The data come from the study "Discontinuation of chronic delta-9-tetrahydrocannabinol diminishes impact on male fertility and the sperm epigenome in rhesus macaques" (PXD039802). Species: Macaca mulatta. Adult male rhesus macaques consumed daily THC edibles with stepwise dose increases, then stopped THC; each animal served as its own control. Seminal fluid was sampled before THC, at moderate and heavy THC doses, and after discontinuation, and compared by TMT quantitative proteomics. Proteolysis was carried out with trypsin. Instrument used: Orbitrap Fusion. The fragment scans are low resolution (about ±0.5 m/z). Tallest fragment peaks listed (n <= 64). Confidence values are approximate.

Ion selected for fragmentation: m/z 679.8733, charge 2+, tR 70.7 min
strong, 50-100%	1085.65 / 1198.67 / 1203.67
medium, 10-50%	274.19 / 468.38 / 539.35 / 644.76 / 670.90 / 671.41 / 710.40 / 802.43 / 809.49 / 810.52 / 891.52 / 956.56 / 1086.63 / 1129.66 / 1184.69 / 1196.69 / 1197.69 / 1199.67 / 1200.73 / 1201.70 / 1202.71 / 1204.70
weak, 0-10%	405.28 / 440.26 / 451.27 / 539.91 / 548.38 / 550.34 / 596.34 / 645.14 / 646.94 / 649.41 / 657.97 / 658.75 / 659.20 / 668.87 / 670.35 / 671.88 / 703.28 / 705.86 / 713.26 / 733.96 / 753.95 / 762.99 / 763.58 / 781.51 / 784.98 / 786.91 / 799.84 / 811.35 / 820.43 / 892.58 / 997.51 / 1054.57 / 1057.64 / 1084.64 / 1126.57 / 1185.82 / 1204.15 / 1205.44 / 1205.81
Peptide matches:
1. [+304.2071]-YQNVFEVR, almost certain
Modifications: a TMTpro tag on the N-terminus
Formula: C56[13C]7H96N14[15N]2O17
Intensity explained: 36%
From protein: Semenogelin-2 (SEMG2, Q95196)
Location: 224-231
Order not shown by the fragments: none
Explained peaks: 274.19 (y2); 440.26 (a1); 468.38 (b1); 550.34 (y4); 596.34 (b2); 649.41 (y5); 670.90 (prec-H2O 2+); 710.40 (b3); 763.58 (y6); 781.51 (a4); 809.49 (b4); 810.52 (b4 M+1); 891.52 (y7); 892.58 (y7 M+1); 956.56 (b5); 1057.64 (a6); 1085.65 (b6); 1086.63 (b6 M+1); 1184.69 (b7); 1185.82 (b7 M+1)